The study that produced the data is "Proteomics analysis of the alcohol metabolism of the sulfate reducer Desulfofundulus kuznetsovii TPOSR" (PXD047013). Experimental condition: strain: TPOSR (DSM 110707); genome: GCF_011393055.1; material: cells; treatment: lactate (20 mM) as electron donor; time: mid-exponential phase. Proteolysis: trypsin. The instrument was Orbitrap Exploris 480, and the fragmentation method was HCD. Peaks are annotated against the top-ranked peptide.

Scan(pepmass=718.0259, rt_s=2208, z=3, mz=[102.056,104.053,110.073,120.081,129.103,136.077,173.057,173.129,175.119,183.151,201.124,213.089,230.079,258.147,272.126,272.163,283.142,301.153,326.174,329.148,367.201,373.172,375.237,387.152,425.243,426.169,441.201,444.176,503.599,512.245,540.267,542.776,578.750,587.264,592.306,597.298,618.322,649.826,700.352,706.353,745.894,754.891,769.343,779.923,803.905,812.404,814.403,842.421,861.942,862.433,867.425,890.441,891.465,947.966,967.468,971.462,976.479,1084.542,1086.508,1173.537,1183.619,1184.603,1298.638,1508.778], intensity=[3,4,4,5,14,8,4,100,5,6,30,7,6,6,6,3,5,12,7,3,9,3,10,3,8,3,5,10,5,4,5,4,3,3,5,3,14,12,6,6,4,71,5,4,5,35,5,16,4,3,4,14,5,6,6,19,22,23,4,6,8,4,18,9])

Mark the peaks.
y1 175.119; y3 375.237; y6 618.322; y8 842.421; y9 971.462; y10 1084.542; y10++ 542.776; y11 1183.619; y11++ 592.306; y12 1298.638; y12++ 649.826; y14 1508.778; y14++ 754.891; y15++ 812.404; y16++ 861.942; y17++ 890.441; y18++ 947.966; y19++ 976.479; b2 201.124; b3 258.147; b4 373.172; y6-NH3++ 301.153; y14-H2O++ 745.894; y15-NH3++ 803.905; y19-H2O++ 967.468; b6-NH3 512.245; a2 173.129; int. GN(deam) 173.057; int. DP 213.089; int. GN(deam)G 230.079; int. N(deam)GV 272.126; int. DPI 326.174; int. GN(deam)GV 329.148; int. N(deam)GVD 387.152; int. VDPI 425.243; int. DPID 441.201; imm E 102.056; imm H 110.073

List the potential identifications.
SLGN(deam)GVDPIDVIESHGADSLR
Match confidence: 0.99

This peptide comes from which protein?
Valine--tRNA ligase (valS, A0A6N7IU02, Desulfofundulus thermobenzoicus), residues 531 to 551 (shared; other genes: 1).

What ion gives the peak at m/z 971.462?
It is y9 at m/z 971.462: the last 9 residues (ESHGADSLR), charge 1+.

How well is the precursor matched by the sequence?
The deviation from the calculated m/z of 718.0221 is +5.3 ppm.